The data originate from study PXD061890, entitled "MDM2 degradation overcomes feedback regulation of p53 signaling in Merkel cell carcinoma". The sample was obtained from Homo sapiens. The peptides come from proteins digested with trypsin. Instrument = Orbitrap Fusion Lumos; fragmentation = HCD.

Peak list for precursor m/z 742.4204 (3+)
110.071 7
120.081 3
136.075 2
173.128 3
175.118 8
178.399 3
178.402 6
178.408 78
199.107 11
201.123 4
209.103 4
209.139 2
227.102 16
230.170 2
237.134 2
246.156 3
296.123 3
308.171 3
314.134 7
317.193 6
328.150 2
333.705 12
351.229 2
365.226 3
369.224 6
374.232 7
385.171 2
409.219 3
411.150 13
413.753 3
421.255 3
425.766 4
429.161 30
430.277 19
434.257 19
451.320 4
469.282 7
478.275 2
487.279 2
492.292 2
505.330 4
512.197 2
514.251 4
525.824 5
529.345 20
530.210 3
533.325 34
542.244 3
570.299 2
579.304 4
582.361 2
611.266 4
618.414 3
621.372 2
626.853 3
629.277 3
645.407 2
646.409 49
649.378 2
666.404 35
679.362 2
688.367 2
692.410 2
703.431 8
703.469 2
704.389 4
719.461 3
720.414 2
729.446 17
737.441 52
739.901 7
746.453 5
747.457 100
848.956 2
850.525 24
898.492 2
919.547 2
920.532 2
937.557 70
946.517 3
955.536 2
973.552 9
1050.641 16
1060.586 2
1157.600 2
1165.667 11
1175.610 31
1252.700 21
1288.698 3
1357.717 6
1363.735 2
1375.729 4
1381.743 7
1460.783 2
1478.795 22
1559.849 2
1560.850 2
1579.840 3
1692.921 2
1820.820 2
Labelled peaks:
| m/z | ion |
|---|---|
| 175.118 | y1 |
| 246.156 | y2 |
| 317.193 | y3 |
| 430.277 | y4 |
| 529.345 | y5 |
| 666.404 | y6 |
| 333.705 | y6++ |
| 737.441 | y7 |
| 369.224 | y7++ |
| 850.525 | y8 |
| 425.766 | y8++ |
| 937.557 | y9 |
| 469.282 | y9++ |
| 1050.641 | y10 |
| 525.824 | y10++ |
| 1165.667 | y11 |
| 1252.700 | y12 |
| 626.853 | y12++ |
| 1381.743 | y13 |
| 1478.795 | y14 |
| 739.901 | y14++ |
| 1579.840 | y15 |
| 1692.921 | y16 |
| 434.257 | b1 |
| 533.325 | b2 |
| 646.409 | b3 |
| 747.457 | b4 |
| 973.552 | b6 |
| 1060.586 | b7 |
| 1175.610 | b8 |
| 1288.698 | b9 |
| 1375.729 | b10 |
| 1559.849 | b12 |
| 848.956 | b13++ |
| 898.492 | b14++ |
| 649.378 | y6-NH3 |
| 720.414 | y7-NH3 |
| 919.547 | y9-H2O |
| 920.532 | y9-NH3 |
| 1363.735 | y13-H2O |
| 1460.783 | y14-H2O |
| 729.446 | b4-H2O |
| 955.536 | b6-H2O |
| 1157.600 | b8-H2O |
| 1357.717 | b10-H2O |
| 505.330 | a2 |
| 618.414 | a3 |
| 719.461 | a4 |
| 173.128 | internal IS-CO |
| 199.107 | internal TP |
| 201.123 | internal IS |
| 209.103 | internal AH |
| 209.139 | internal HV-CO |
| 227.102 | internal PE |
| 237.134 | internal HV |
| 296.123 | internal PES-H2O |
| 308.171 | internal AHV |
| 314.134 | internal PES |
| 328.150 | internal TPE |
| 409.219 | internal SIAH |
| 421.255 | internal IAHV |
| 429.161 | internal PESD |
| 542.244 | internal PESDI |
| 629.277 | internal PESDIS |
| 110.071 | immonium H |
| 1560.850 | b12 M+1 |
Proposed peptide: (+304.21)-EVLTPESDISIAHVLAAR (99%)
Mods: a TMTpro tag on the N-terminus | Elemental formula: C92[13C]7H166N24[15N]2O31 | Calculated monoisotopic mass: 2224.2388 Da | Precursor mass error: +0.3 ppm | Bond coverage: 17 of 17 | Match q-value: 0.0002 | From protein: Protein FAM98C (FAM98C, Q17RN3) | Organism: Homo sapiens | Precursor neutral mass: 2224.239 Da